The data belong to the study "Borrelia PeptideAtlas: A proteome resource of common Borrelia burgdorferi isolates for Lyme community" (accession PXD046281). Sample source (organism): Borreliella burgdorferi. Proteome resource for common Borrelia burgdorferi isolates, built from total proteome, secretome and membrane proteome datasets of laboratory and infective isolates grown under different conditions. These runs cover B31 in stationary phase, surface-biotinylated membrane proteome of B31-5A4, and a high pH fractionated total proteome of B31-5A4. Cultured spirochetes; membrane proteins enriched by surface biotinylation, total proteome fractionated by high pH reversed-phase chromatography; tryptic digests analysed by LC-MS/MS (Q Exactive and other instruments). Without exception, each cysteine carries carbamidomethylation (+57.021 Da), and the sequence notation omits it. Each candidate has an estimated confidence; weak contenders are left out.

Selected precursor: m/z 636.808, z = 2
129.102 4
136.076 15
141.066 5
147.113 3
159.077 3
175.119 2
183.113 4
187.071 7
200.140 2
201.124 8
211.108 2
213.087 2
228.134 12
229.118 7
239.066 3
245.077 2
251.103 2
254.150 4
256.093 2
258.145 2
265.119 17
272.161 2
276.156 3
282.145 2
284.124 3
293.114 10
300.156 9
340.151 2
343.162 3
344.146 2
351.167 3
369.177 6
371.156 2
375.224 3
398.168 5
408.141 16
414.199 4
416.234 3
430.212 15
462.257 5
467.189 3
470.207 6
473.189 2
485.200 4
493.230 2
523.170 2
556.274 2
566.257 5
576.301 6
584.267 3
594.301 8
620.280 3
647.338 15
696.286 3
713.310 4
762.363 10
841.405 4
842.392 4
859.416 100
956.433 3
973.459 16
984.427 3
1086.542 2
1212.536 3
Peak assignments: y1 at 147.113; y2 at 276.156; y3 at 375.224; y4 at 462.257; y5 at 576.301; y6 at 647.338; y7 at 762.363; y8 at 859.416; y8++ at 430.212; y9 at 973.459; y10 at 1086.542; b2 at 187.071; b3 at 300.156; b4 at 414.199; y1-H2O at 129.102; y2-H2O at 258.145; y8-H2O at 841.405; y8-NH3 at 842.392; y9-NH3 at 956.433; b3-H2O at 282.145; a2 at 159.077; a3 at 272.161; internal LN-CO at 200.140; internal DL-CO at 201.124; internal PN(+0.98) at 213.087; internal LN at 228.134; internal DL at 229.118; internal PN(+0.98)A at 284.124; internal DLN at 343.162; internal NPN(+0.98)A at 398.168; internal PN(+0.98)ANS at 485.200; internal PN(+0.98)ANSV at 584.267
Hits:
1. ADLNPN(+0.98)ANSVEK (high)
Theoretical neutral mass: 1271.5994 Da
Order not fixed by the main ion series: A1-D2